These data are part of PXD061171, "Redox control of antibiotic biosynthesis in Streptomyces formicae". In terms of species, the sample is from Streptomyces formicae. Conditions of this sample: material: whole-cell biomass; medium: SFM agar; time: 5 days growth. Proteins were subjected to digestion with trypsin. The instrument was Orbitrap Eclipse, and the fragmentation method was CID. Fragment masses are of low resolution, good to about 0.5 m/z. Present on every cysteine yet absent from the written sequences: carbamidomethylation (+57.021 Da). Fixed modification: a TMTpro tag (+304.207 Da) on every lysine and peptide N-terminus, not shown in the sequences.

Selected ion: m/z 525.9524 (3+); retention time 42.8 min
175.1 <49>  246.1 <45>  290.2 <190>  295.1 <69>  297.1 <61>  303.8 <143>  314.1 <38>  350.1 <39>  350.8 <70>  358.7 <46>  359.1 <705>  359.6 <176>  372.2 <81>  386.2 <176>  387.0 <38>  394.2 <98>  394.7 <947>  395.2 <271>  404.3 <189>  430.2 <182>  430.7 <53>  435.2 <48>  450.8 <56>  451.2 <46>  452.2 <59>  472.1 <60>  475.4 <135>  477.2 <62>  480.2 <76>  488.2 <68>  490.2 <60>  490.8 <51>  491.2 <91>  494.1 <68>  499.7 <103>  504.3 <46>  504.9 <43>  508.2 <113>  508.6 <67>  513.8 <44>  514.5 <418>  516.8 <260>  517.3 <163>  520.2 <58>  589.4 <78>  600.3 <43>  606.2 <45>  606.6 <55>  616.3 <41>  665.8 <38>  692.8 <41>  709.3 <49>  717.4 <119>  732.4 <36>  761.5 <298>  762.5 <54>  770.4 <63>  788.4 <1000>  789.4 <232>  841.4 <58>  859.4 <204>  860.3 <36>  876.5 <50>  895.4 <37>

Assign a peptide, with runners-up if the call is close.
VANQADGQELAR, probability 99%

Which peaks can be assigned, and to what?
y1	175.1
y2	246.1
y3	359.1
y7^2	394.7
b1	404.3
y8^2	430.2
b6^2	452.2
b2	475.4
y4	488.2
b3	589.4
y5	616.3
b10^2	665.8
b4	717.4
y7	788.4
y7 iso1	789.4
y8-H2O	841.4
y8	859.4
y8 iso1	860.3

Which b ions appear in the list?
b1, b2, b3, b4, b6 and b10.